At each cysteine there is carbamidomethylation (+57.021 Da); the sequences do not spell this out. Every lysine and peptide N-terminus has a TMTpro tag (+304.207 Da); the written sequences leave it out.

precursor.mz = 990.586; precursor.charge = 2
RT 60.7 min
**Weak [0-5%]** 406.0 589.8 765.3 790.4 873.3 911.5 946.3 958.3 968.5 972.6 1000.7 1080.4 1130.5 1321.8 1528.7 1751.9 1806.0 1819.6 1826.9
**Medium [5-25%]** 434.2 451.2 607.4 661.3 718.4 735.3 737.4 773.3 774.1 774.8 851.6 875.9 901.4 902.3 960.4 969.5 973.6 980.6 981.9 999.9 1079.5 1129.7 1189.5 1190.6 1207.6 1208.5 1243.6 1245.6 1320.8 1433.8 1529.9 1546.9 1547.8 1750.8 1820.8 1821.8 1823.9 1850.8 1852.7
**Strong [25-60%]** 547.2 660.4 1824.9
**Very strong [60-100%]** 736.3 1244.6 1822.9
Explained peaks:
  451.2 y1 +K
  607.4 y2 +R
  736.3 y3 +E
  851.6 y4 +D
  980.6 y5 +E
  1079.5 y6 +V
  1207.6 y7 +Q
  1320.8 y8 +L
  1433.8 y9 +L
  1546.9 y10 +I
  774.1 y10^2+
  434.2 b1 +E
  547.2 b2 +I
  660.4 b3 +L
  773.3 b4 +L
  901.4 b5 +Q
  1129.7 b7 +VE
  1244.6 b8 +D
  1529.9 b10 +ER
  718.4 y3-18
  1189.5 y7-18
  1190.6 y7-17
  1528.7 y10-18
  406.0 a1
  972.6 a6
  661.3 b3 iso1
  737.4 y3 iso1
  902.3 b5 iso1
  1080.4 y6 iso1
  1130.5 b7 iso1
  1208.5 y7 iso1
  1245.6 b8 iso1
  1321.8 y8 iso1
  1547.8 y10 iso1
Peptide matches:
1) EILLQVEDERK 0.99
Calculated mass: 1979.1548 Da; Explained intensity: 64%; Bonds covered: 10 of 10; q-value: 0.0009; Neutral mass: 1979.157 Da; Order not shown by the fragments: none

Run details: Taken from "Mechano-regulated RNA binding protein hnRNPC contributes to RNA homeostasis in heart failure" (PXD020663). Sampled organism(s): Homo sapiens. The study asks how extracellular matrix remodelling in heart failure changes the RNA-binding protein hnRNPC, its localisation to the sarcomeric Z-disk, and alternative splicing. The proteomics part uses hnRNPC immunoprecipitation and TMT-labelled quantitative proteomics. Peptides were generated by digestion with trypsin. Setup: Orbitrap Fusion Lumos, CID. Fragments were measured at unit resolution, so match them within 0.5 m/z.